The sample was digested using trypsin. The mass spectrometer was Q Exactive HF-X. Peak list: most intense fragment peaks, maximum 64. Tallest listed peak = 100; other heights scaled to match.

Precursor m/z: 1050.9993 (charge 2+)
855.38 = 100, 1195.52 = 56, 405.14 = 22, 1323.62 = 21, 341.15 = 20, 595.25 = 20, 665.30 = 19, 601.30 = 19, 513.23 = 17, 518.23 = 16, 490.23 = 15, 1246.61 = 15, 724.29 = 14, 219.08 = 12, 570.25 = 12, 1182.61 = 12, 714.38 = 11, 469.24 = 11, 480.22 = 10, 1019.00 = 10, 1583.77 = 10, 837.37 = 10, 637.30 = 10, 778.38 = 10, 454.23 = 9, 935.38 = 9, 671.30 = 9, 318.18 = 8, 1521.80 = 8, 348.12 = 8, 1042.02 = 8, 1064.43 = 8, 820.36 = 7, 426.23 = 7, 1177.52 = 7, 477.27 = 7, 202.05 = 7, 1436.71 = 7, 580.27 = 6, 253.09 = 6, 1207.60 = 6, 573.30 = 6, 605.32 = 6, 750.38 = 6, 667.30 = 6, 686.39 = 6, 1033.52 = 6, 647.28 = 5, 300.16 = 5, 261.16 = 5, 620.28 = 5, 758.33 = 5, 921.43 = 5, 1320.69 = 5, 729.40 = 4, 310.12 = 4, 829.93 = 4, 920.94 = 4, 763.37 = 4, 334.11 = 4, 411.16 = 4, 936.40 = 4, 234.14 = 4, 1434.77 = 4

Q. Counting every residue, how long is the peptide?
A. 20 residues long.

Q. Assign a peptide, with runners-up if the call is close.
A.
1. AM[Oxidation]EGIFIKPGADPSTGHDEL, probability 0.99

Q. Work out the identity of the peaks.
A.
- 219.08: b(2)
- 261.16: int IF
- 318.18: int GIF
- 348.12: b(3)
- 405.14: b(4)
- 411.16: int TGHD
- 454.23: b(5)-CH4SO
- 480.22: int PSTGH
- 490.23: a(5)
- 513.23: y(4)
- 518.23: b(5)
- 570.25: y(5)
- 595.25: int PSTGHD
- 601.30: b(6)-CH4SO
- 637.30: a(6)
- 647.28: b(6)-H2O
- 665.30: b(6)
- 671.30: y(6)
- 714.38: b(7)-CH4SO
- 750.38: a(7)
- 758.33: y(7)
- 778.38: b(7)
- 837.37: y(8)-H2O
- 855.38: y(8)
- 920.94: b(18)(2+)
- 1019.00: precursor-CH4SO(2+)
- 1177.52: y(12)-H2O
- 1182.61: b(12)-CH4SO
- 1195.52: y(12)
- 1246.61: b(12)
- 1323.62: y(13)
- 1436.71: y(14)
- 1583.77: y(15)

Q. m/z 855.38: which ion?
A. Peak at m/z 855.38, assigned y(8): the last 8 residues (PSTGHDEL), charge 1+.

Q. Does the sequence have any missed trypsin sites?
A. No missed sites.

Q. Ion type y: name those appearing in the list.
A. y4, y5, y6, y7, y8, y12, y13, y14 and y15.